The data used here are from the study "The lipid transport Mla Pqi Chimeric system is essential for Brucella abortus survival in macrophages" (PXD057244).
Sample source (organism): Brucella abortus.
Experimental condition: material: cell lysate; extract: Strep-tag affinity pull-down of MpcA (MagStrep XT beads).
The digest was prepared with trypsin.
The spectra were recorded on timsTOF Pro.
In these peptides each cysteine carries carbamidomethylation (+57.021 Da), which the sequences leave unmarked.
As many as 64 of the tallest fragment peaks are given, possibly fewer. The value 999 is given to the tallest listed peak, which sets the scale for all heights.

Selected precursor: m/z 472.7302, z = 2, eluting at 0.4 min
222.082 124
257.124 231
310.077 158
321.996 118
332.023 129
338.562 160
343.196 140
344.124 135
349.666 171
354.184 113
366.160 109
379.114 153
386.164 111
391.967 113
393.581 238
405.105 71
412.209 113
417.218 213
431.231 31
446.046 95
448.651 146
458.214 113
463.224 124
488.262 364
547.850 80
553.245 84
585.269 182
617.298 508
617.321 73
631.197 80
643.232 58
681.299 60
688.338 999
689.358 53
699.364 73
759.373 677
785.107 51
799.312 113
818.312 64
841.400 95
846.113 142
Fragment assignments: y_4 = 417.218 | y_5 = 488.262 | y_6 = 617.298 | y_7 = 688.338 | y_8 = 759.373 | b_3 = 257.124 | b_7 = 585.269 | b_8-H2O = 681.299
Likeliest peptide: NAAAEAGNAR (almost certain, 99%)
Modifications: none; Molecular formula: C36H61N15O15; Precursor mass error: -1.4 ppm; Matched intensity: 47%; Protein match: Phosphatase, Ppx/GppA family (BruAb2_0544, Q578H3); Organism: Brucella abortus; Precursor neutral mass: 943.446 Da